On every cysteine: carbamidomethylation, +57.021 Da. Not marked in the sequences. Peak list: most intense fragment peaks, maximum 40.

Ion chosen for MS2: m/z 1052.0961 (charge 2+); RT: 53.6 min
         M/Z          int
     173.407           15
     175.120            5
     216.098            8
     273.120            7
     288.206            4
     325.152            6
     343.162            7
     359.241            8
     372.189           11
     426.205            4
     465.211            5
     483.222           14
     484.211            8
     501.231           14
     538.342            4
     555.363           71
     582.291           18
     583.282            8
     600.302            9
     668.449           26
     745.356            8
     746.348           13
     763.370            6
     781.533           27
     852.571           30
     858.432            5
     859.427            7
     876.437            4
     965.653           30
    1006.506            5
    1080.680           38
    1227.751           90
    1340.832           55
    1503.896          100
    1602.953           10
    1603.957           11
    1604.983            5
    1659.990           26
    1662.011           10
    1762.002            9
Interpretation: EVNTGVYIFDLALLPVAIR
ID confidence: 99%
PTMs: none
Monoisotopic mass: 2102.1776 Da
Precursor mass error: +0.0 ppm
Backbone bonds with an ion: 15 of 18
Protein match: Bifunctional protein GlmU (glmU2, A0A0D8FUV3)
Stretches of unproven order: E1-N3, P15-V16
Fragment assignments: y1 at 175.120 | NT internal at 216.098 | NTG internal at 273.120 | y2 at 288.206 | b3-H2O at 325.152 | b3 at 343.162 | y3 at 359.241 | VNTG internal at 372.189 | b4-H2O at 426.205 | b5-H2O at 483.222 | b5-NH3 at 484.211 | b5 at 501.231 | y5-NH3 at 538.342 | y5 at 555.363 | b6-H2O at 582.291 | b6-NH3 at 583.282 | b6 at 600.302 | y6 at 668.449 | b7-H2O at 745.356 | b7-NH3 at 746.348 | b7 at 763.370 | y7 at 781.533 | y8 at 852.571 | b8-H2O at 858.432 | b8-NH3 at 859.427 | y9 at 965.653 | y10 at 1080.680 | y11 at 1227.751 | y12 at 1340.832 | y13 at 1503.896 | y14 at 1602.953 | y14 iso1 at 1603.957 | y15 at 1659.990

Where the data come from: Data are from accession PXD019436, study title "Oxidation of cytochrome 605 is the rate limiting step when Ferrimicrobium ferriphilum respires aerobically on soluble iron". Biological source: Ferrimicrobium acidiphilum DSM 19497. The sample: strain: DSM 19497; material: cells. The enzyme used for digestion was trypsin. Instrument = Orbitrap Fusion; fragmentation = HCD.